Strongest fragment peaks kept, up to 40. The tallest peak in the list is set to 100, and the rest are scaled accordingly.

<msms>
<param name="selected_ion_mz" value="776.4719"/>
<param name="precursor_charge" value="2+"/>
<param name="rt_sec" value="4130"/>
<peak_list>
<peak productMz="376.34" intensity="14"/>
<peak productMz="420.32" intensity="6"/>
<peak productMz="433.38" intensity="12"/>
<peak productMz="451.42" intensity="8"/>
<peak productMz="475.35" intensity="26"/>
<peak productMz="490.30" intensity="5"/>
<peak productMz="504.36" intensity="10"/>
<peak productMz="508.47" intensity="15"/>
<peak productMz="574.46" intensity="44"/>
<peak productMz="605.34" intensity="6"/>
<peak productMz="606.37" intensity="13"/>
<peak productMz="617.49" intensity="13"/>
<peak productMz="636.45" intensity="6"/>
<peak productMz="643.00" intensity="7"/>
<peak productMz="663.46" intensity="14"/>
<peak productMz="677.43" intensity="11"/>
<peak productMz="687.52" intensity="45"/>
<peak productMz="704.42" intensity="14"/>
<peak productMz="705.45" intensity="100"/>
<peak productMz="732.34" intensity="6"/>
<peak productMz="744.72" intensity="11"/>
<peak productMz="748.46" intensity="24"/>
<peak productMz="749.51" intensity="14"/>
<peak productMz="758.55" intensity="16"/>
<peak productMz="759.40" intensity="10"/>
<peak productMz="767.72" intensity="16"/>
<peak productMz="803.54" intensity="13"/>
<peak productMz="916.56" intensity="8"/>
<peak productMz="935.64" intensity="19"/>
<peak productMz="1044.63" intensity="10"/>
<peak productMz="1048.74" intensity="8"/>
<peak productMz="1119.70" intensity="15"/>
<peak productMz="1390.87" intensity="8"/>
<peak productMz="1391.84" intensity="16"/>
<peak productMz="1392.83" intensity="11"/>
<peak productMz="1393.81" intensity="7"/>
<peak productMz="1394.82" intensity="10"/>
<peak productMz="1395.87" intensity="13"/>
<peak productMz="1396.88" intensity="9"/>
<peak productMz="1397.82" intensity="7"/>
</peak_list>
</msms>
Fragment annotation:
- y1, 451.42
- y2, 508.47
- y3, 636.45
- y4, 749.51
- y6, 935.64
- y7, 1048.74
- y8, 1119.70
- b1, 433.38
- b2, 504.36
- b3, 617.49
- b5, 803.54
- b6, 916.56
- b7, 1044.63
- y2-H2O, 490.30
- precursor-H2O++, 767.72
Potential peptides:
1. [TMTpro]-QALGELQGK[TMTpro]	secure
PTMs: a TMTpro tag on the N-terminus and a TMTpro tag on K9
Calculated monoisotopic mass: 1550.9277 Da
Precursor mass error: +1.0 ppm
Backbone bonds with an ion: 7 of 8
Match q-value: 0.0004
Precursor neutral mass: 1550.929 Da

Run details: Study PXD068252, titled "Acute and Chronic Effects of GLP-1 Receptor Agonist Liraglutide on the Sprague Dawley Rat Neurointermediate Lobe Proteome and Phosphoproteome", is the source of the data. The analysed material came from Rattus norvegicus. Recorded for this sample: material: neurointermediate lobe of pituitary; strain: Sprague Dawley; fraction: 10. Peptides were generated by digestion with trypsin. Fragment spectra were generated by CID and measured on Orbitrap Fusion Lumos. Expect fragment mass errors of up to 0.5 m/z.